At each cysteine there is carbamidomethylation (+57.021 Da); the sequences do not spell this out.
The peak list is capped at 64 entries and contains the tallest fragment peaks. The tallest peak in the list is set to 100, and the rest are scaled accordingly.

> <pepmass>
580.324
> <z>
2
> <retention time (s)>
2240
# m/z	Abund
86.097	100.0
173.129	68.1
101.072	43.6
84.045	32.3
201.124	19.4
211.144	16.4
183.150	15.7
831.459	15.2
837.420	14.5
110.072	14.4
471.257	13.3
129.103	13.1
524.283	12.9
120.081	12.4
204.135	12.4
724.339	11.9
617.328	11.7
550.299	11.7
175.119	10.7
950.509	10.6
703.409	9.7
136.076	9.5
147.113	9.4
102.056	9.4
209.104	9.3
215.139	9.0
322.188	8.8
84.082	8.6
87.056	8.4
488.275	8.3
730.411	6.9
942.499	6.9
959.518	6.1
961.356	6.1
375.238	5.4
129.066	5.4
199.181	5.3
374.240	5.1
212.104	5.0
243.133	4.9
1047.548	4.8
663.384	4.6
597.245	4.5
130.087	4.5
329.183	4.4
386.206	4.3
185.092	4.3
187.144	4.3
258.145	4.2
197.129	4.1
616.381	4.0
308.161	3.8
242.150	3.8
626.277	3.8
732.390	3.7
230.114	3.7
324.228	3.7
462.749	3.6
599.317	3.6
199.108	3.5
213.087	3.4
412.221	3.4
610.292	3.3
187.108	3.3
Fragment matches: 84.045 -> E-18 immonium | 84.082 -> K-17 immonium | 86.097 -> L/I immonium | 87.056 -> N immonium | 101.072 -> Q immonium | 102.056 -> E immonium | 129.103 -> y1-18 | 130.087 -> y1-17 | 147.113 -> y1 | 173.129 -> a2 | 187.108 -> y2-17 | 187.144 -> internal TL-28 | 197.129 -> internal TL-18 | 201.124 -> b2 | 204.135 -> y2 | 212.104 -> internal QT-18 | 215.139 -> internal TL | 230.114 -> internal QT | 242.150 -> internal LQ | 243.133 -> internal LE | 329.183 -> b3 | 374.240 -> y4 | 412.221 -> b4-18 | 471.257 -> y5-17 | 599.317 -> y6-18 | 617.328 -> y6 | 730.411 -> y7 | 831.459 -> y8 | 942.499 -> y9-17 | 959.518 -> y9
Proposed peptide: SLQTLENGLGK
Confidence: firm, 99%
Could also be: none
Calculated monoisotopic mass: 1158.6245 Da
Observed mass: 1158.633 Da

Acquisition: Peptides were produced with trypsin as the protease. The technique used to fragment the peptides was HCD.